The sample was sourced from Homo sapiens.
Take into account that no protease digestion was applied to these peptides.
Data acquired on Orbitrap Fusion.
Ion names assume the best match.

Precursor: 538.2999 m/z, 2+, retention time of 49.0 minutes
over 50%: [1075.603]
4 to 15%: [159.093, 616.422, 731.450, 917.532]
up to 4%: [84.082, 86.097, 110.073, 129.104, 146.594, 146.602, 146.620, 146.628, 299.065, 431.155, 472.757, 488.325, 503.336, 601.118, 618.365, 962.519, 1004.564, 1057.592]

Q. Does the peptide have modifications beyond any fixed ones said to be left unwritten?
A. Negative.

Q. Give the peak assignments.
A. 488.325 y4 | 616.422 y5 | 731.450 y6 | 917.532 y7 | 1004.564 y8 | 472.757 b8^2 | 1075.603 parent | 84.082 immonium K-NH3 | 86.097 immonium L/I | 159.093 immonium W

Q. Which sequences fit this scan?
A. ASWDKTVRL
Posterior probability: 99%